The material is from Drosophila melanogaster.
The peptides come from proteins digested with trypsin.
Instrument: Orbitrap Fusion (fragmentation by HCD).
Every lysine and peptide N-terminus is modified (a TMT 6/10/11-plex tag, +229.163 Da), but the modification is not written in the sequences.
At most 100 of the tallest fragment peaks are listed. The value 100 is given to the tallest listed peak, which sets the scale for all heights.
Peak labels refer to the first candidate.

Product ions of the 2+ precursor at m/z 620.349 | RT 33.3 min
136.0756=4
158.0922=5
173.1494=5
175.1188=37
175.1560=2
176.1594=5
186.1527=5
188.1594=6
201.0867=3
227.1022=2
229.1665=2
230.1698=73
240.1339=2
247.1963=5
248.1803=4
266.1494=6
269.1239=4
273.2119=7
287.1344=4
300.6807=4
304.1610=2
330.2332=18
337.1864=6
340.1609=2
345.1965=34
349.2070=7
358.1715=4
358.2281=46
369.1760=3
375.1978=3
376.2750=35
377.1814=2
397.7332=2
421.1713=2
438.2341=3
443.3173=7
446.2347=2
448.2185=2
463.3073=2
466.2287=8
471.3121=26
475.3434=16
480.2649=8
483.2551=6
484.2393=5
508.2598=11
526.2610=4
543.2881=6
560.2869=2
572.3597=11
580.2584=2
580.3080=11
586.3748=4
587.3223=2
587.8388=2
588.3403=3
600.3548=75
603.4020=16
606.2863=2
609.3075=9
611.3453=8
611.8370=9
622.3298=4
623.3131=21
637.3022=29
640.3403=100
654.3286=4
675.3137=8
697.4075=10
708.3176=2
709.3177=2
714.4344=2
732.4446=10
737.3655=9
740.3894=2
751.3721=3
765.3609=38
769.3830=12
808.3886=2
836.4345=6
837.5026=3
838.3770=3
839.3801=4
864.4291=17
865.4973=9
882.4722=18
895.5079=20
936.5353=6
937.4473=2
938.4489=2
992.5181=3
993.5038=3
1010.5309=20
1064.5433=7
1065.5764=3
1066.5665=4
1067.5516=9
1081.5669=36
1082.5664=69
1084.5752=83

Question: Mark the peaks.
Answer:
158.0922 → y1-NH3+
175.1188 → y1+
230.1698 → intact tag
240.1339 → int(PAA)
266.1494 → int(PPA)
287.1344 → y2-NH3+
304.1610 → y2+
330.2332 → a1+
337.1864 → int(PPAA)
358.1715 → y3-NH3+
358.2281 → b1+
369.1760 → int(PAAE)
375.1978 → y3+
443.3173 → a2+
446.2347 → y4+
466.2287 → int(PPAAE)
471.3121 → b2+
526.2610 → y5-NH3+
543.2881 → y5+
572.3597 → a3+
600.3548 → b3+
611.3453 → parent-H2O++
611.8370 → parent-NH3++
622.3298 → y6-H2O+
623.3131 → y6-NH3+
640.3403 → y6+
697.4075 → b4+
751.3721 → y7-H2O+
769.3830 → y7+
837.5026 → a6+
865.4973 → b6+
882.4722 → y8+
936.5353 → b7+
1065.5764 → b8+

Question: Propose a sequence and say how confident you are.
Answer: QIEPPAAER - firm, 99%